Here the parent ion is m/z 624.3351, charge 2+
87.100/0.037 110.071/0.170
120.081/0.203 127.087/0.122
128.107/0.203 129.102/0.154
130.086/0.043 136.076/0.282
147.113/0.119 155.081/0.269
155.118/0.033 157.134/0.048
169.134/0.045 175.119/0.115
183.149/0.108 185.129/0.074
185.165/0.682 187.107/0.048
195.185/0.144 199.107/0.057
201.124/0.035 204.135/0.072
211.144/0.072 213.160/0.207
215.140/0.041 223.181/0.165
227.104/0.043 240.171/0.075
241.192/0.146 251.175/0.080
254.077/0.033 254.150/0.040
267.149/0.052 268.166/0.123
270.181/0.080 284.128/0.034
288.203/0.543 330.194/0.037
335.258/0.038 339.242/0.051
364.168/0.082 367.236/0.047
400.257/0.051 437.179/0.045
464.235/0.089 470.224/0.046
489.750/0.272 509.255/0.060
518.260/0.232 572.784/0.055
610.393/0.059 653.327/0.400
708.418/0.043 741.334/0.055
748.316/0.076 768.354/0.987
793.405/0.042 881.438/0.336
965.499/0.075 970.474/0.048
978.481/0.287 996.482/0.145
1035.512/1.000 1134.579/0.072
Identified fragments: 175.119 is y1; 288.203 is y2; 653.327 is y5; 768.354 is y6; 881.438 is y7; 489.750 is y8^2; 1035.512 is y9; 518.260 is y9^2; 1134.579 is y10; 213.160 is b2; 270.181 is b3; 367.236 is b4; 509.255 is y9-H2O^2; 185.165 is a2; 339.242 is a4; 127.087 is GP-CO internal; 155.081 is GP internal; 183.149 is PL-CO internal; 211.144 is PL internal; 254.150 is VGP internal; 268.166 is GPL internal; 136.076 is imm(Y)
Call: IVGPLN(+0.98)SYDLR
ID confidence: 0.99
Mods: deamidation on N6
Chemical formula: C56H90N14O18
Mass error: -0.1 ppm
Cleavages seen: 8 of 10
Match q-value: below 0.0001
Precursor neutral mass: 1246.656 Da

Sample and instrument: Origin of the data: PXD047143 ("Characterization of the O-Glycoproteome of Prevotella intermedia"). The biological source of the sample is Prevotella intermedia ATCC 25611 = DSM 20706. Conditions of this sample: strain: ATCC 25611. Digestion was done with trypsin. Spectra were acquired on Orbitrap Fusion Lumos.